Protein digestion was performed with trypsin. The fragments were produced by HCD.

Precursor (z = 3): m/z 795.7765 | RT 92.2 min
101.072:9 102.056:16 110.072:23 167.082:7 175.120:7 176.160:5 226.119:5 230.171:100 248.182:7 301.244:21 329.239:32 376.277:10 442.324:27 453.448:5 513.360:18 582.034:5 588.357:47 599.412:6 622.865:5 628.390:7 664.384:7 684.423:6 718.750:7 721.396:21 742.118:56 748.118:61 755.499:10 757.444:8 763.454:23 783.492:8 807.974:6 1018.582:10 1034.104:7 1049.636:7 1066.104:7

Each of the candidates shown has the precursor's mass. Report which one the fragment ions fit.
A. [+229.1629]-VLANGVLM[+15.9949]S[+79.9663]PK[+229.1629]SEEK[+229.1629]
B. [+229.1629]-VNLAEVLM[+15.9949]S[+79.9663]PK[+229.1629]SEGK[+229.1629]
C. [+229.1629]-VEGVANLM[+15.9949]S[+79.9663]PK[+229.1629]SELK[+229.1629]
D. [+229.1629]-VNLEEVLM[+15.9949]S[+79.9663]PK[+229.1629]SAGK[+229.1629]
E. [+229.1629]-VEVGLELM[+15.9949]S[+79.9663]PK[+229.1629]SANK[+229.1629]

Option A: [+229.1629]-VLANGVLM[+15.9949]S[+79.9663]PK[+229.1629]SEEK[+229.1629].

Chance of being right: 0.99
Annotated peaks: 376.277 is y1, 721.396 is y4, 588.357 is y6^2+, 329.239 is b1, 442.324 is b2, 513.360 is b3, 684.423 is b5, 783.492 is b6, 622.865 is y7-H3PO4^2+, 301.244 is a1, 755.499 is a6, 102.056 is immonium E, 230.171 is whole tag